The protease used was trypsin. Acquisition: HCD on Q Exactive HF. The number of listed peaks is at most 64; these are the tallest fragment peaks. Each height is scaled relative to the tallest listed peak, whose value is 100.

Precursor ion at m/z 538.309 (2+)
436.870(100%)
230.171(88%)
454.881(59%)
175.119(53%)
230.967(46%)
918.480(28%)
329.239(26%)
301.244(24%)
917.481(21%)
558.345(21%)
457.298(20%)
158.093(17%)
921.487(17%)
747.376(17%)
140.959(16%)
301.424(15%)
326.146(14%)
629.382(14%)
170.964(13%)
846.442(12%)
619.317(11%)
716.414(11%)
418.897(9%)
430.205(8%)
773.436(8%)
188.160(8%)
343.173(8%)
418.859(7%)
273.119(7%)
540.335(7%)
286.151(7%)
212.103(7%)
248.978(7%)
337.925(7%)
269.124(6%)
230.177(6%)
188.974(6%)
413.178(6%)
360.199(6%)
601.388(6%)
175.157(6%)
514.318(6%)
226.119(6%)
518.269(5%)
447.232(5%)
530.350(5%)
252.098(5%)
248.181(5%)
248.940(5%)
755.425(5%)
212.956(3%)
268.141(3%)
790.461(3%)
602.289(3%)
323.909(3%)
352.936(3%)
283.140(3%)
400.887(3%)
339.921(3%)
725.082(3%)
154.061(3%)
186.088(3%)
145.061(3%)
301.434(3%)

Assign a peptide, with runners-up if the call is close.
(tmt)-VQTASGQR, probability 99%

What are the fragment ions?
158.093 y1-17, 175.119 y1, 230.171 tag ion, 273.119 internal SGQ, 286.151 y2-17, 301.244 a1, 329.239 b1, 343.173 y3-17, 360.199 y3, 430.205 y4-17, 447.232 y4, 457.298 b2, 518.269 y5, 530.350 a3, 540.335 b3-18, 558.345 b3, 601.388 a4, 602.289 y6-17, 619.317 y6, 629.382 b4, 716.414 b5, 747.376 y7, 755.425 b6-18, 773.436 b6